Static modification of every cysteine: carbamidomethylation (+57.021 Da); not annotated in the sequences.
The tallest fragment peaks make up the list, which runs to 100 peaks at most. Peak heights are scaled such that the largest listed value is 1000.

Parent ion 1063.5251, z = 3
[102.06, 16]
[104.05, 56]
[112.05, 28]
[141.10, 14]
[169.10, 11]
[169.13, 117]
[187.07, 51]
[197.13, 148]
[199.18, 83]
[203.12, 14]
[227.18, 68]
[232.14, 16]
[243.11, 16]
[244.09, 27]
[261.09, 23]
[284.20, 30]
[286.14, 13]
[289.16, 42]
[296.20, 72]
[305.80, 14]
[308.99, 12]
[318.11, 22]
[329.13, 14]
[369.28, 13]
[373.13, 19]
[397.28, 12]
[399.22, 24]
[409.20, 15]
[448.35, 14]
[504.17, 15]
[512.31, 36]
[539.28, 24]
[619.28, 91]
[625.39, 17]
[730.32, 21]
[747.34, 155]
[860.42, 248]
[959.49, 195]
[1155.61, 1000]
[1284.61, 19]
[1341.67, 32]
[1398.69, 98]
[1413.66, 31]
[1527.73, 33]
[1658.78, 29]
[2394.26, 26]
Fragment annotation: y2 +GR = 232.14, y3 +G = 289.16, y6 +NSE = 619.28, y7 +Q = 747.34, y8 +I = 860.42, y9 +V = 959.49, y11 +PV = 1155.61, y13 +GE = 1341.67, y14 +G = 1398.69, y15 +E = 1527.73, y16 +M = 1658.78, b2 +II = 227.18, b3 +G = 284.20, b4 +I = 397.28, b5 +D = 512.31, b6 +L = 625.39, a2 = 199.18, a4 = 369.28, internal PV-CO = 169.13, internal EG = 187.07, internal PV = 197.13, internal QN = 243.11, internal EGG = 244.09, internal ME = 261.09, internal GID = 286.14, internal PVV = 296.20, internal MEG = 318.11, internal EGGE = 373.13, internal IGID = 399.22, imm. E = 102.06, imm. M = 104.05
What it could be:
1. IIGIDLGTTNSCVSVMEGGEPVVIQNSEGGR 99%
Modified residues: only the fixed ones | Chemical formula: C132H222N38O49S2 | Share of listed intensity explained: 91% | Bond coverage: 16 of 30 | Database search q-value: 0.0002 | Measured neutral mass: 3187.553 Da | Stretches of unproven order: G7-V15, G19-E20, P21-V22, N26-E28, G30-R31

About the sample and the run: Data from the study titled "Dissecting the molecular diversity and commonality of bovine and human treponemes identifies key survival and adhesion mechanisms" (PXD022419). Experimental condition: organism: Treponema pedis; material: cell pellet. Digestion enzyme: trypsin. Measured on Q Exactive.